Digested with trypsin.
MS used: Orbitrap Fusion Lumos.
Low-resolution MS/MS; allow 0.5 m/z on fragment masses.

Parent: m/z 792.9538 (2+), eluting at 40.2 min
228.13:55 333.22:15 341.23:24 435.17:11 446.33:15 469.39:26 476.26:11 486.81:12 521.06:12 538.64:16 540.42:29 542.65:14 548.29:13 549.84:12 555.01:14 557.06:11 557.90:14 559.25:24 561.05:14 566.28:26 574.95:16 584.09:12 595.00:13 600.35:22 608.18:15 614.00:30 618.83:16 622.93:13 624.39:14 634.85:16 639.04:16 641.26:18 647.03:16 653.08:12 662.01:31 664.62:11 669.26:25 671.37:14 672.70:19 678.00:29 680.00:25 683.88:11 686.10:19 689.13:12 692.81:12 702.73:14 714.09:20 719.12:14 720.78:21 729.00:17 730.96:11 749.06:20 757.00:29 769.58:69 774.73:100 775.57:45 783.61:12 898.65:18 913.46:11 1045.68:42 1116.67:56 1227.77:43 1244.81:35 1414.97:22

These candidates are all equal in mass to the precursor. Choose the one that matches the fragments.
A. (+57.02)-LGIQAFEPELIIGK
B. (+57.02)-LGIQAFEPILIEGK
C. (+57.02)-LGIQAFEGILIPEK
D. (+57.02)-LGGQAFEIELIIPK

Answer B: (+57.02)-LGIQAFEPILIEGK. Count of matched b and y ions: 14 for A, 16 for B, 12 for C and 2 for D.

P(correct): 85%
Peak assignments: 769.58: y7; 1116.67: y10; 228.13: b2; 1227.77: y11-NH3; 1045.68: y9; 1244.81: y11; 540.42: b5; 469.39: b4; 341.23: b3; 1414.97: y13; 898.65: y8; 333.22: y3; 446.33: y4; 622.93: y11 2+; 913.46: b8